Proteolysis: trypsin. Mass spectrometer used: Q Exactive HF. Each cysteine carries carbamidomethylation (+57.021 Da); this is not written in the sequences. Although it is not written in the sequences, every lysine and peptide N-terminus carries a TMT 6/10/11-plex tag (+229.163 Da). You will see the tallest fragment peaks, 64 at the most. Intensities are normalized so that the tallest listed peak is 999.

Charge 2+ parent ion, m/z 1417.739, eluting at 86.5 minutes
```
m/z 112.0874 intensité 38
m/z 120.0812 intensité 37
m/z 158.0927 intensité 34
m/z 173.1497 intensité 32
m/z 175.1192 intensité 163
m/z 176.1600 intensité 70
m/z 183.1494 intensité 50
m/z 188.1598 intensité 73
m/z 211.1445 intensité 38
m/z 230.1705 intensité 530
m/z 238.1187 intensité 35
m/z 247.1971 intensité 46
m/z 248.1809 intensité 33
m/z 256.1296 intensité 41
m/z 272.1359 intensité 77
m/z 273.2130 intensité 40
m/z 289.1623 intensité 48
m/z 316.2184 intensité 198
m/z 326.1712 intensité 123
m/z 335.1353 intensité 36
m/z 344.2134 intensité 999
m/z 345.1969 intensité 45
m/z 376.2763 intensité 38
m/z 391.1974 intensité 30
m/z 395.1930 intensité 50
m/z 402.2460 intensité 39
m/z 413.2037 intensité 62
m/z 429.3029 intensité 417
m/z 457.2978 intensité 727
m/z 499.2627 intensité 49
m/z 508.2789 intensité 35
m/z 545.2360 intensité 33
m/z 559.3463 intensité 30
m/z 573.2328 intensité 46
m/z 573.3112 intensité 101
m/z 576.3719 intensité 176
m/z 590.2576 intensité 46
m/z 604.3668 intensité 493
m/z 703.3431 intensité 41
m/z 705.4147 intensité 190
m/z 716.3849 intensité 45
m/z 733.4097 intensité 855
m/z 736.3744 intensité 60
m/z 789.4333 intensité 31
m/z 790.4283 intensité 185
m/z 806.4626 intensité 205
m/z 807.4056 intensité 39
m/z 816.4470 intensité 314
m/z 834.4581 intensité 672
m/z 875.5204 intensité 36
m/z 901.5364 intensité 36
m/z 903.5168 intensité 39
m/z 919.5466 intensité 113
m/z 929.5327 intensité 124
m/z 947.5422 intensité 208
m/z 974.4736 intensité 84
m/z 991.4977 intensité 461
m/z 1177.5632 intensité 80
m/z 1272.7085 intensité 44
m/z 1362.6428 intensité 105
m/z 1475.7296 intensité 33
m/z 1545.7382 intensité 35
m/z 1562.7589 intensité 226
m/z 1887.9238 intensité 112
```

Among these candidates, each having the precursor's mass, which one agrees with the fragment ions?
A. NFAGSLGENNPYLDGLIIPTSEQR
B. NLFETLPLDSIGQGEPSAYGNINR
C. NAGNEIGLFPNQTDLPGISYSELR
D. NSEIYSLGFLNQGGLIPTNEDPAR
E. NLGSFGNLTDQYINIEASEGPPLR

B, NLFETLPLDSIGQGEPSAYGNINR. Matched b and y fragment ions: 2 for A, 19 for B, 2 for C, 2 for D and 3 for E.

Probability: 99%
Identified fragments: imm(R-NH3) at 112.0874 | imm(F) at 120.0812 | y1-NH3 at 158.0927 | y1 at 175.1192 | internal-LP-CO at 183.1494 | internal-LP at 211.1445 | whole tag at 230.1705 | internal-PSA-H2O at 238.1187 | internal-PSA at 256.1296 | y2-NH3 at 272.1359 | y2 at 289.1623 | a1 at 316.2184 | internal-PLD at 326.1712 | internal-YGN at 335.1353 | b1 at 344.2134 | y3 at 402.2460 | internal-PLDS at 413.2037 | a2 at 429.3029 | b2 at 457.2978 | y4-NH3 at 499.2627 | y5 at 573.3112 | a3 at 576.3719 | internal-PSAYGN at 590.2576 | b3 at 604.3668 | a4 at 705.4147 | b4-NH3 at 716.3849 | b4 at 733.4097 | y6 at 736.3744 | a5 at 806.4626 | y7 at 807.4056 | b5-H2O at 816.4470 | b5 at 834.4581 | a6 at 919.5466 | b6-H2O at 929.5327 | b6 at 947.5422 | y9-NH3 at 974.4736 | y9 at 991.4977 | y11 at 1177.5632 | b9 at 1272.7085 | y13 at 1362.6428 | y14 at 1475.7296 | y15-NH3 at 1545.7382 | y15 at 1562.7589 | y18 at 1887.9238